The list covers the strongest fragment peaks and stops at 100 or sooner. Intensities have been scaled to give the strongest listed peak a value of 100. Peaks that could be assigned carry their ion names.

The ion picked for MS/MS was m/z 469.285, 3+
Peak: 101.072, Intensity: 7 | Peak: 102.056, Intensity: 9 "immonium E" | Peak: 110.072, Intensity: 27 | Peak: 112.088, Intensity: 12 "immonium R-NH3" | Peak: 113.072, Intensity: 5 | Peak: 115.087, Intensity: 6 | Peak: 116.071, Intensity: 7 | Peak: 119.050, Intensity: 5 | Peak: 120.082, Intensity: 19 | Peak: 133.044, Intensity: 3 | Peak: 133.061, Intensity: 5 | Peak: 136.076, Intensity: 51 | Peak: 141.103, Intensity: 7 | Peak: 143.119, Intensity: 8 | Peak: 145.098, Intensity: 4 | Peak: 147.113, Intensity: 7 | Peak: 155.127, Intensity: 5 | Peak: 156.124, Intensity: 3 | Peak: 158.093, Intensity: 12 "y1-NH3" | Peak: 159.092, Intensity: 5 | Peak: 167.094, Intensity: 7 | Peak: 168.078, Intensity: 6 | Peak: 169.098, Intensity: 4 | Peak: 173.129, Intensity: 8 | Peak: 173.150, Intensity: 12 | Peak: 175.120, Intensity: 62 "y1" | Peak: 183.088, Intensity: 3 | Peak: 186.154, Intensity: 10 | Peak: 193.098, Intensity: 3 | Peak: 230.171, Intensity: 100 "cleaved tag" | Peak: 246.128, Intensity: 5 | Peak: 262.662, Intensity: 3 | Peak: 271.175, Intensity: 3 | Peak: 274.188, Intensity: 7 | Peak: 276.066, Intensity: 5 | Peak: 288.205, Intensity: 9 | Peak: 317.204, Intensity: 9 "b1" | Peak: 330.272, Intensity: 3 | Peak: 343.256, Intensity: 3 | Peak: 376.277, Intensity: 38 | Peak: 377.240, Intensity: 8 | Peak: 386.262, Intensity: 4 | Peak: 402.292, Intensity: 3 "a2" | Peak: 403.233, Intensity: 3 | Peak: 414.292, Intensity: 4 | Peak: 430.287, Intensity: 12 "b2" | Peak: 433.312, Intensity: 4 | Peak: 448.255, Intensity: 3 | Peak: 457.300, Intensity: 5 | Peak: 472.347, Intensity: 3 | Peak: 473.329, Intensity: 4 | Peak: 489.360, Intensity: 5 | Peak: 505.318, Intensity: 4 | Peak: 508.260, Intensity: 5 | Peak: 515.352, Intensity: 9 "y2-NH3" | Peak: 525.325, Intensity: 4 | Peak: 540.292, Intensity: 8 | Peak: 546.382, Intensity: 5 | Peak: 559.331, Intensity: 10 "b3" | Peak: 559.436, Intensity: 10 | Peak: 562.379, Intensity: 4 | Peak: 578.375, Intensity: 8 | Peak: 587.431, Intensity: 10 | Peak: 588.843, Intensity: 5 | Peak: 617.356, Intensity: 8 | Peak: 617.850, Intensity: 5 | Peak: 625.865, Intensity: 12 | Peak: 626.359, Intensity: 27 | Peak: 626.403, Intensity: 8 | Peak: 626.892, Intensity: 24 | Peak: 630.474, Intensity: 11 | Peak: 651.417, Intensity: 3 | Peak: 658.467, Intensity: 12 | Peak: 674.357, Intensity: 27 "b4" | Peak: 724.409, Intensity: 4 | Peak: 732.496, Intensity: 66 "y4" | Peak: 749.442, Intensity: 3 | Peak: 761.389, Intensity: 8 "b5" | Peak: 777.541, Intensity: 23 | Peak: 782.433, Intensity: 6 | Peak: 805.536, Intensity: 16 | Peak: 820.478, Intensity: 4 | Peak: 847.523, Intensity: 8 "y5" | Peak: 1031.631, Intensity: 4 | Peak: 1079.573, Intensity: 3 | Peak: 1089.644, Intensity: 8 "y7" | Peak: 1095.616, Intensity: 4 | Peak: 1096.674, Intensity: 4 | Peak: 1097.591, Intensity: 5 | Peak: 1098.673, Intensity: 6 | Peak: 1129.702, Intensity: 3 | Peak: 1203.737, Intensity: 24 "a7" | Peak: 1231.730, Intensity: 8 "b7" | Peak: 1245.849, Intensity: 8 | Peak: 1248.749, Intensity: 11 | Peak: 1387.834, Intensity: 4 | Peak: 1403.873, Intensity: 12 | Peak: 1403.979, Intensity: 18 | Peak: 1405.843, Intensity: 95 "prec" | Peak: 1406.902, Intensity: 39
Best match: [TMT6plex]-SIEDSLK[TMT6plex]R
Confidence: 99%
Formula: C55[13C]8H110N14[15N]2O19
Theoretical neutral mass: 1404.8342 Da
Bonds covered: 6 of 7
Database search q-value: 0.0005
Organism: Cupriavidus necator
Measured neutral mass: 1404.833 Da

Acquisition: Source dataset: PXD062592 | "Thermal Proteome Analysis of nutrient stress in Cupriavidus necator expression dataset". Sample source (organism): Cupriavidus necator H16. Sample conditions: strain: H16; material: cells. Protein cleavage by trypsin. Recorded on Q Exactive. Peaks come from MaxQuant's processed lists, in which most multiply charged fragments are given as 1+.